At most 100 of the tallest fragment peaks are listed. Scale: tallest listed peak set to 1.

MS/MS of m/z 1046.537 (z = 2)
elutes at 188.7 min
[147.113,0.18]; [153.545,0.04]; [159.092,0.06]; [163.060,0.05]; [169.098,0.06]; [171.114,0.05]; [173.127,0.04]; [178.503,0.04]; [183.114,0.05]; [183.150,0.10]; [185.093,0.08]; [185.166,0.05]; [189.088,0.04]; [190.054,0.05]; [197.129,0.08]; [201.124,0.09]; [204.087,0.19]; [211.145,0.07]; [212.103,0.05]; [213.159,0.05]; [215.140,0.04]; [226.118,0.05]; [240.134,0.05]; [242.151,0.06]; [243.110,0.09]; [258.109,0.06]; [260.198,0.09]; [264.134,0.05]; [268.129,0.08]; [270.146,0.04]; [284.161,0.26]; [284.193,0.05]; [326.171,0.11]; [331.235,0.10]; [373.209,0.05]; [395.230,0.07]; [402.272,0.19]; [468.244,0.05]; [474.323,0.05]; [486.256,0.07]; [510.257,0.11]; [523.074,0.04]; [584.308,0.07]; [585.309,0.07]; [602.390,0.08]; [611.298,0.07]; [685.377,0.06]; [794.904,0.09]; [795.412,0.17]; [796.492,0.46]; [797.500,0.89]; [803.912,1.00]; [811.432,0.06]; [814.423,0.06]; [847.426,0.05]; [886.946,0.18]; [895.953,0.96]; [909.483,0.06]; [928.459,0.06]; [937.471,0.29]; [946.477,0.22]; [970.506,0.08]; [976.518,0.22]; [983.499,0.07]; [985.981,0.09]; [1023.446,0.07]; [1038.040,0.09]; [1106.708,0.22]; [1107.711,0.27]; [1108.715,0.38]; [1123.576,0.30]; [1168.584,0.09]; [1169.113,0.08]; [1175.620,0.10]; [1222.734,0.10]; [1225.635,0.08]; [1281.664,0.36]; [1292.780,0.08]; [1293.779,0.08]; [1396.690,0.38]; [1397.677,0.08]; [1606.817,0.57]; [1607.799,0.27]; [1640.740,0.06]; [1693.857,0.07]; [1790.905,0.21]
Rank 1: LSTPSPLDGTFC[+57.0215]VDSIAALK (high)
Modified residues: carbamidomethylation on C12; Molecular formula: C92H150N22O31S; Monoisotopic mass: 2091.0558 Da; Matched intensity: 55%; Protein match: Three-prime repair exonuclease 1 (Trex1, Q91XB0); Location: 141-160; Residues whose order the peaks leave open: L1-S2, P6-L7, G9-T10, C12-D14, S15-I16
Labelled peaks:
- 147.11: y1+
- 173.13: a2+
- 183.11: b2-H2O+
- 183.15: int(PL-CO)
- 185.09: int(PS)
- 189.09: int(ST)
- 201.12: b2+
- 211.15: int(PL)
- 260.20: y2+
- 284.16: b3-H2O+
- 326.17: int(PLD)
- 331.24: y3+
- 395.23: int(PSPL)
- 402.27: y4+
- 468.24: b5-H2O+
- 486.26: b5+
- 510.26: int(PSPLD)
- 602.39: y6+
- 794.90: y15-H2O++
- 795.41: y15-H2O++ isotope
- 803.91: y15++
- 811.43: b8+
- 847.43: y16++
- 886.95: y17-H2O++
- 895.95: y17++
- 937.47: y18-H2O++
- 946.48: y18++
- 976.52: y9+
- 1123.58: y10+
- 1281.66: y12+
- 1396.69: y13+
- 1606.82: y15+
- 1693.86: y16+
- 1790.91: y17+

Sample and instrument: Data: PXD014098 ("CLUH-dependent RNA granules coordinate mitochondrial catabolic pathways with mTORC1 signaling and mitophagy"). The material is from Mus musculus. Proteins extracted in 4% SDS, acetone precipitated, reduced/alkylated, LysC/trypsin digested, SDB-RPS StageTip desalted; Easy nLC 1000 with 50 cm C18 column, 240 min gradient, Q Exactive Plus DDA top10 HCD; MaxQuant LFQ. The sample: material: primary hepatocytes; genotype: liver-specific Cluh knockout. The digest was prepared with trypsin. For these spectra the fragmentation method was HCD.